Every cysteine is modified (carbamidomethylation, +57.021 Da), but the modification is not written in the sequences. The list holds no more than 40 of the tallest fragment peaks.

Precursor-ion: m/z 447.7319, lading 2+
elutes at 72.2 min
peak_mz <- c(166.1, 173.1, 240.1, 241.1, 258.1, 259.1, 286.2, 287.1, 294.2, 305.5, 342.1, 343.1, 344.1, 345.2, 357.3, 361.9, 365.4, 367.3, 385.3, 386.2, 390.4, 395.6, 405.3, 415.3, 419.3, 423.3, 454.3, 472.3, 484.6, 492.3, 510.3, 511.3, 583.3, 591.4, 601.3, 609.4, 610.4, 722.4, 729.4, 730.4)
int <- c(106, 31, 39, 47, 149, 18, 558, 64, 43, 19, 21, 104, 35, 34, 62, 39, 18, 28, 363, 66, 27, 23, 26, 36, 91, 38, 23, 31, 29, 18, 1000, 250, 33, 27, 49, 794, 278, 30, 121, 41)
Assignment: DGLVSEKF (99%)
Calculated mass: 893.4494 Da | Error: -0.2 ppm | Cleavages seen: 7 of 7 | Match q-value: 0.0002 | From protein: Translationally-controlled tumor protein homolog (p23fy, Q10344) | Residues: 161-168 | Observed mass: 893.449 Da | Order not fixed by the main ion series: none
Peak identities: 166.1: y1, 294.2: y2, 423.3: y3, 510.3: y4, 609.4: y5, 722.4: y6, 361.9: y6^2+, 390.4: y7^2+, 173.1: b2, 286.2: b3, 385.3: b4, 472.3: b5, 601.3: b6, 729.4: b7, 405.3: y3-18, 492.3: y4-18, 591.4: y5-18, 367.3: b4-18, 454.3: b5-18, 583.3: b6-18, 258.1: a3, 357.3: a4, 386.2: b4 M+1, 511.3: y4 M+1, 610.4: y5 M+1, 730.4: b7 M+1

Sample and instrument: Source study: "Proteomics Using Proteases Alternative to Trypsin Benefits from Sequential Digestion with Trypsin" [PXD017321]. The sample originates from Schizosaccharomyces pombe OY26. The peptide ions were fragmented by CID; the mass spectrometer was LTQ Orbitrap Elite. The fragment scans are low resolution (about ±0.5 m/z).